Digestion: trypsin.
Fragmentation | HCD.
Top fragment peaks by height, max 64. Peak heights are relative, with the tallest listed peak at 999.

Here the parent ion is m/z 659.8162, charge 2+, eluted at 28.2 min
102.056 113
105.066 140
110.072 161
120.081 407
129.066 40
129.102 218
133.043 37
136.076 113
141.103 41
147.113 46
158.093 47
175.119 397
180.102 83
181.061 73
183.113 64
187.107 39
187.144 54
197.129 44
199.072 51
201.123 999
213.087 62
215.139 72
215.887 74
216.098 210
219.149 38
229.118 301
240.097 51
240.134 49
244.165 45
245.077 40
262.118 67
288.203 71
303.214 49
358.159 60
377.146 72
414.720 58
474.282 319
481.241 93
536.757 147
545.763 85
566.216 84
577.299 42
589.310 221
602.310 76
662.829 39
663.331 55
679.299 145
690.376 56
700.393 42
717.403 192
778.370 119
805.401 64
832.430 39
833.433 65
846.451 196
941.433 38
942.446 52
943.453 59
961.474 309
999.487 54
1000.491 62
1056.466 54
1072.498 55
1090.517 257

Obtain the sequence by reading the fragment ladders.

Converting the precursor at m/z 659.8162 (2+) to neutral mass gives 1317.618 Da.

With water plus a proton (19.018) as the starting point, the y ladder from the C-terminus reads:
y1 175.119: +156.101 = R
y2 288.203: +113.084 = L/I
y3 474.282: +186.079 = W
y4 589.310: +115.028 = D
y5 717.403: +128.093 = K
y6 846.451: +129.048 = E
y7 961.474: +115.023 = D
y8 1090.517: +129.043 = E
Interval from the last y ion to the full peptide (MH+): 228.11 = a gap that may be D + L/I, or E + V, or M + P (this step gives no order)

Beginning at a proton (1.007), read the b ions from the N-terminus:
b2 229.118: +228.111 = a gap that may be D + L/I, or E + V, or M + P (this step gives no order)
b3 358.159: +129.041 = E

From these steps alone: {228.111}EDEKDWLR. Any L could be I.

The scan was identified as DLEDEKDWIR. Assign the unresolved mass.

228.111 Da is DL, whose residues add up to 228.111.
The peptide's calculated mass is 1317.620 Da.

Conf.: 99%
Marked peaks:
102.056  immonium E
158.093  y1-NH3
175.119  y1
201.123  a2
229.118  b2
245.077  int(ED)
288.203  y2
358.159  b3
414.720  y6-H2O 2+
474.282  y3
481.241  y7 2+
536.757  y8-H2O 2+
545.763  y8 2+
589.310  y4
602.310  y9 2+
717.403  y5
846.451  y6
961.474  y7
1072.498  y8-H2O
1090.517  y8